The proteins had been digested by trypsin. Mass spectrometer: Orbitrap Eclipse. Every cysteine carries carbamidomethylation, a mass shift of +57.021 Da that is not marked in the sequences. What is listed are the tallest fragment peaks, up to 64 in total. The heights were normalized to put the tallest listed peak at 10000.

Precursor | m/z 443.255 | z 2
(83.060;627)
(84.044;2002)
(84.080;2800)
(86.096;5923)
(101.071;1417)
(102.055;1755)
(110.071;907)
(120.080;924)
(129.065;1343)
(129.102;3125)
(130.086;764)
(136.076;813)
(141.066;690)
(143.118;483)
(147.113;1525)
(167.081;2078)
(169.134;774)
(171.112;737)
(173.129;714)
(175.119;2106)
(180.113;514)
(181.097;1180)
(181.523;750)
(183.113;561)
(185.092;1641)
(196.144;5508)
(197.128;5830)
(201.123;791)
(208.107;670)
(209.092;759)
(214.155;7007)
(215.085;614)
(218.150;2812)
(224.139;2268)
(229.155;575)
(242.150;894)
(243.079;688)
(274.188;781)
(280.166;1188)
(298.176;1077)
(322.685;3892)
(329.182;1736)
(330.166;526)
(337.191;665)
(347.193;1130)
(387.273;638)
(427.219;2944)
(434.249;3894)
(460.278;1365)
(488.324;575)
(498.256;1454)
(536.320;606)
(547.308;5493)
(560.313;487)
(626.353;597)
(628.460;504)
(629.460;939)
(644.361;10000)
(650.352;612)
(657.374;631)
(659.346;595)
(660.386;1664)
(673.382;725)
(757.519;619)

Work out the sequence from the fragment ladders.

Neutral mass 884.495 Da (precursor m/z 443.255, 2+).

Start at 19.018 (water plus a proton) and follow the y series from the C-terminus:
y1 147.113: +128.095 = K
y2 218.150: +71.037 = A
y3 347.193: +129.043 = E
y4 460.278: +113.085 = L/I
y5 547.308: +87.030 = S
y6 644.361: +97.053 = P
From the final y ion to the full peptide (MH+): 241.14 = possibly L/I + Q

From these steps alone: [241.14 Da]PSLEAK. L stands for leucine or isoleucine, which have the same mass.

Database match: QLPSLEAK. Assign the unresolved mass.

241.14 Da is QL, whose residues add up to 241.143.
Whole peptide: calculated 884.497 Da, measured 884.495.

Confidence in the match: very high, 99%
Identified fragments:
  147.113 y1
  218.150 y2
  347.193 y3
  460.278 y4
  547.308 y5
  644.361 y6
  322.685 y6^2
  242.150 b2
  129.102 y1-H2O
  130.086 y1-NH3
  201.123 y2-NH3
  329.182 y3-H2O
  330.166 y3-NH3
  626.353 y6-H2O
  224.139 b2-H2O
  650.352 b6-H2O
  101.071 a1
  214.155 a2
  434.249 prec-H2O^2
  167.081 PS-H2O internal
  185.092 PS internal
  280.166 LPS-H2O internal
  298.176 LPS internal
  427.219 PSLE internal
  498.256 PSLEA internal
  84.044 immonium E-H2O
  84.080 immonium K-NH3
  86.096 immonium L/I
  102.055 immonium E